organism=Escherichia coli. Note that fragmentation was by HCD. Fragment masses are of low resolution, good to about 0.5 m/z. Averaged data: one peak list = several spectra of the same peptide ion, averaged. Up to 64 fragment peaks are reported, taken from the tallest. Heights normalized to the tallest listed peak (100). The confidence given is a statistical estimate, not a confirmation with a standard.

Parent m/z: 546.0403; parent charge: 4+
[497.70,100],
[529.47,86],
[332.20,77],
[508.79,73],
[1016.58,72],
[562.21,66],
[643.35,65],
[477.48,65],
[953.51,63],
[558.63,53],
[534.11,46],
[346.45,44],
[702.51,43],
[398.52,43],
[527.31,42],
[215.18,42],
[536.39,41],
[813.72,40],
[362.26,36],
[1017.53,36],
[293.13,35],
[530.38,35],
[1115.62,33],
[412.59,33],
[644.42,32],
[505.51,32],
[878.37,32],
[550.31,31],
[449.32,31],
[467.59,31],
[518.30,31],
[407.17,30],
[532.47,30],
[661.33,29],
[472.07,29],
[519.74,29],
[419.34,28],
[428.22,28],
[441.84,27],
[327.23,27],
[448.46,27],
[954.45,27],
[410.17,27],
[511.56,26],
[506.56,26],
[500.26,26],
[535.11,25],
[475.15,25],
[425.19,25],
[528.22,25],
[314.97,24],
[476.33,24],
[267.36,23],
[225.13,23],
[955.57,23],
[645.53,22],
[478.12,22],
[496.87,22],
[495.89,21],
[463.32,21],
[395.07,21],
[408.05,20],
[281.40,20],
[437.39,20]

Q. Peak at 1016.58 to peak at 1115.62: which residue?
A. The distance between the peaks is 99.04, which fits the residue mass of valine (V), 99.07.

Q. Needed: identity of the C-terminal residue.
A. Lysine, i.e. K.

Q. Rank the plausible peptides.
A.
1) SHHISVYEIVGEQGL[+6.0201]LHEK [firm]

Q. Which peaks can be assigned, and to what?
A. y9++ = 508.79, y9 = 1016.58, b5 = 562.21, b6-H2O = 643.35, b8++ = 477.48, b8 or b17++ = 953.51, y10++ = 558.63, b9++ = 534.11, y6 = 702.51, b3 = 362.26, y9 M+1 = 1017.53, y10 = 1115.62, b6-H2O M+1 = 644.42, b6 = 661.33, b4 = 475.15, b2 = 225.13

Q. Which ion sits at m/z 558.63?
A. The peak at m/z 558.63 comes from y10++, that is, the last 10 residues (VGEQGLLHEK), charge 2+.

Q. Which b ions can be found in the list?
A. b2, b3, b4, b5, b6, b8 and b9.

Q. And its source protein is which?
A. 6-phosphogluconolactonase (pgl, P52697), residues 296 to 314.

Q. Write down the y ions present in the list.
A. y6, y9 and y10.